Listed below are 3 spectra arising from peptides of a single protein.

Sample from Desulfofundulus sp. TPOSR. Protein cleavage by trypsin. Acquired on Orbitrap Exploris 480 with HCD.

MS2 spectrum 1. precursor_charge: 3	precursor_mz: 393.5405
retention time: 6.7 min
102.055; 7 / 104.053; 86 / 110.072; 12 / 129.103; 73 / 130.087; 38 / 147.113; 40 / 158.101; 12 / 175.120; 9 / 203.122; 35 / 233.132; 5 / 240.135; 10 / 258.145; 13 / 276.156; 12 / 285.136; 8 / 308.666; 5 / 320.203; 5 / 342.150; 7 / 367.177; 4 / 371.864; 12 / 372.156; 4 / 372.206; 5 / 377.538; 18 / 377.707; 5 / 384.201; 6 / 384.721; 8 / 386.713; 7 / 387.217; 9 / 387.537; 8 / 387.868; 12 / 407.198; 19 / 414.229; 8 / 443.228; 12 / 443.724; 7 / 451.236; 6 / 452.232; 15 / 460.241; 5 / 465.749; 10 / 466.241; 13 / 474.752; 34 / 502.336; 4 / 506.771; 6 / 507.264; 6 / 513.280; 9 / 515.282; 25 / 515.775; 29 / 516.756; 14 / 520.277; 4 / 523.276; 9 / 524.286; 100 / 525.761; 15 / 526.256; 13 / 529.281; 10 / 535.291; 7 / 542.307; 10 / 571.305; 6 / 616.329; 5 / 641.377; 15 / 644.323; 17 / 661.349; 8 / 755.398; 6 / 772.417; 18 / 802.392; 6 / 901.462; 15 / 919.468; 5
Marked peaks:
147.113: y1 +K
276.156: y2 +E
407.198: y3 +M
535.291: y4 +K
474.752: y7(2+) +RQE
524.286: y8(2+) +V
387.217: b3 +MVR
515.282: b4 +Q
258.145: b4(2+)
644.323: b5 +E
772.417: b6 +K
386.713: b6(2+)
452.232: b7(2+) +M
516.756: b8(2+) +E
129.103: y1-H2O
130.087: y1-NH3
465.749: y7-H2O(2+)
466.241: y7-NH3(2+)
515.775: y8-NH3(2+)
755.398: b6-NH3
377.707: b6-H2O(2+)
443.228: b7-H2O(2+)
443.724: b7-NH3(2+)
203.122: a2
616.329: a5
387.537: precursor-H2O(3+)
387.868: precursor-NH3(3+)
513.280: internal VRQE
542.307: internal RQEK
102.055: imm(E)
104.053: imm(M)
Top hit: MVRQEKMEK (0.99)

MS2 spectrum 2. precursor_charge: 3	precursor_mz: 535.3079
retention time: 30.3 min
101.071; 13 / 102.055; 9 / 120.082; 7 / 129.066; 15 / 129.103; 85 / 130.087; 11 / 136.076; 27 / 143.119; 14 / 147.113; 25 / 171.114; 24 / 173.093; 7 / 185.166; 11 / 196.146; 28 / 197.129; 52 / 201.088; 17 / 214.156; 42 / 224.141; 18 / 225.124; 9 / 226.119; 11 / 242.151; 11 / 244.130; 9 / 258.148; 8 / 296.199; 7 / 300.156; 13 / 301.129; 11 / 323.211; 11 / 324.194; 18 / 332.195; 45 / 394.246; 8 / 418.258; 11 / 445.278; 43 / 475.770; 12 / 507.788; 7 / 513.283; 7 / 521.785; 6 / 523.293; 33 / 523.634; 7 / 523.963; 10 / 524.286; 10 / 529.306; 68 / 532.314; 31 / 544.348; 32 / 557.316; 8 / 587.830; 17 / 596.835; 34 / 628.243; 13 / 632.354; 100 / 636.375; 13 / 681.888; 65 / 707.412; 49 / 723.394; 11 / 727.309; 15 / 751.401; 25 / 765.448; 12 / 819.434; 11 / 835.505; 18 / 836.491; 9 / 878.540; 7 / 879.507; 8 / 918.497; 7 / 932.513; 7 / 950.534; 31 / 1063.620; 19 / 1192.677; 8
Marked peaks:
147.113: y1 +K
332.195: y3 +GQ
445.278: y4 +I
544.348: y5 +V
707.412: y6 +Y
835.505: y7 +K
418.258: y7(2+)
950.534: y8 +D
475.770: y8(2+)
1063.620: y9 +L
532.314: y9(2+)
596.835: y10(2+) +E
632.354: y11(2+) +A
681.888: y12(2+) +V
242.151: b2 +QI
129.103: y1-H2O
130.087: y1-NH3
258.148: y2-NH3
587.830: y10-H2O(2+)
224.141: b2-H2O
225.124: b2-NH3
323.211: b3-H2O
324.194: b3-NH3
394.246: b4-H2O
523.293: b5-H2O
636.375: b6-H2O
751.401: b7-H2O
521.785: b9-H2O(2+)
101.071: a1
214.156: a2
529.306: precursor-H2O(3+)
143.119: internal VA-CO
171.114: internal VA
173.093: internal AE-CO
201.088: internal AE
244.130: internal DK
300.156: internal VAE
102.055: imm(E)
136.076: imm(Y)
Top hit: QIVAELDKYVIGQK (0.99)

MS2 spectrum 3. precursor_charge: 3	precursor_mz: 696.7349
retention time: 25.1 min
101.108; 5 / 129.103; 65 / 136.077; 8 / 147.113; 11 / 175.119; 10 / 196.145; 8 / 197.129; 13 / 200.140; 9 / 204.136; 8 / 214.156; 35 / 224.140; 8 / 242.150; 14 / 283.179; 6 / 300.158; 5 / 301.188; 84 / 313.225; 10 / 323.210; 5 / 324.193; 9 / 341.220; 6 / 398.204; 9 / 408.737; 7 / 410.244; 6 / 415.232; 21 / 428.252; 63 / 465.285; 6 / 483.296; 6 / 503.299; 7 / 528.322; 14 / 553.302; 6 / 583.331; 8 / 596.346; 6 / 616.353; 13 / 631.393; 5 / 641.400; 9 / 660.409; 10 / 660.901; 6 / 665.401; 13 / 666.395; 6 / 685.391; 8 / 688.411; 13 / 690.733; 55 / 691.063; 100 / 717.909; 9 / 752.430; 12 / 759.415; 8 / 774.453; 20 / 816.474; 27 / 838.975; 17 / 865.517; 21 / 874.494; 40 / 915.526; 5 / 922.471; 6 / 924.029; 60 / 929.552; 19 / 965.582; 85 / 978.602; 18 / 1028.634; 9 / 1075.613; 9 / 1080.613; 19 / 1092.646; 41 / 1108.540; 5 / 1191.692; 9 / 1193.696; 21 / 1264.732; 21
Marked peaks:
175.119: y1 +R
503.299: y4 +EAK
631.393: y5 +K
816.474: y7 +GQ
408.737: y7(2+)
929.552: y8 +I
465.285: y8(2+)
1028.634: y9 +V
1191.692: y10 +Y
596.346: y10(2+)
660.409: y11(2+) +K
717.909: y12(2+) +D
774.453: y13(2+) +L
838.975: y14(2+) +E
874.494: y15(2+) +A
583.331: y15(3+)
924.029: y16(2+) +V
616.353: y16(3+)
242.150: b2 +QI
341.220: b3 +V
915.526: y16-NH3(2+)
224.140: b2-H2O
323.210: b3-H2O
324.193: b3-NH3
214.156: a2
313.225: a3
690.733: precursor-H2O(3+)
691.063: precursor-NH3(3+)
200.140: internal AK
300.158: internal VAE
101.108: imm(K)
136.077: imm(Y)
Top hit: QIVAELDKYVIGQKEAKR (0.99)

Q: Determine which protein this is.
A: ATP-dependent protease ATPase subunit HslU (hslU, A0A1M6EY39, Desulfofundulus thermosubterraneus).

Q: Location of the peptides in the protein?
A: QIVAELDKYVIGQK (8-21), QIVAELDKYVIGQKEAKR (8-25), MVRQEKMEK (110-118).

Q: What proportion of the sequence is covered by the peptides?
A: 27 of 469 amino acid residues (6%).